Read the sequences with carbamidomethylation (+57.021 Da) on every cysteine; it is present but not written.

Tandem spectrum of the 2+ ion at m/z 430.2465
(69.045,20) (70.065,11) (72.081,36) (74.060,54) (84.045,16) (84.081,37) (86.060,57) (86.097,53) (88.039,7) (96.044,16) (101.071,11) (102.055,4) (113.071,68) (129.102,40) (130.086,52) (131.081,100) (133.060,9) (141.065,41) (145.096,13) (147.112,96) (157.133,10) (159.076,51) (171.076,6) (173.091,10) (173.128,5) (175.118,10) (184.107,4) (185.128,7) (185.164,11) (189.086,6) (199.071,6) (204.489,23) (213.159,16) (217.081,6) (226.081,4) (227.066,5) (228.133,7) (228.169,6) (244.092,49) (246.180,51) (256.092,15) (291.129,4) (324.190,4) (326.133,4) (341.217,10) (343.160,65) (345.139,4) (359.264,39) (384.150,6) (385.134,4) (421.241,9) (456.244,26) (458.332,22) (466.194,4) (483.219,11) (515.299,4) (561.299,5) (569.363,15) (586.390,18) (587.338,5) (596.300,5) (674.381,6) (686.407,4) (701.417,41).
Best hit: GTDQVLVK 0.99
Modifications: none
Monoisotopic mass: 858.4811 Da
Mass error: -3.1 ppm
Bonds covered: 6 of 7
Source protein: Titin (Ttn, A2ASS6)
Residues: 33075-33082
Protein's organism: Mus musculus
Observed mass: 858.478 Da
Stretches of unproven order: G1-T2
Fragment annotation:
72.081  immonium V
74.060  immonium T
84.045  immonium Q-NH3
84.081  immonium K-NH3
86.097  immonium L/I
88.039  immonium D
101.071  immonium Q
129.102  y1-H2O
130.086  y1-NH3
131.081  a2
141.065  b2-H2O
147.112  y1
159.076  b2
185.164  internal-VL-CO
189.086  internal-TD-CO
199.071  internal-TD-H2O
213.159  internal-VL
217.081  internal-TD
228.133  internal-QV
228.169  y2-H2O
244.092  internal-DQ
246.180  y2
256.092  b3-H2O
341.217  internal-QVL
343.160  internal-DQV
345.139  internal-TDQ
359.264  y3
384.150  b4-H2O
385.134  b4-NH3
421.241  precursor-H2O++
456.244  internal-DQVL
458.332  y4
483.219  b5-H2O
569.363  y5-NH3
586.390  y5
596.300  b6-H2O
701.417  y6

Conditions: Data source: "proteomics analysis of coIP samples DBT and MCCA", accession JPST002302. Organism: Mus musculus. Experimental condition: genotype: wild type; treatment: anti-MCCA antibody pull-down. The protease used was trypsin. Instrument: Q Exactive (fragmentation by HCD).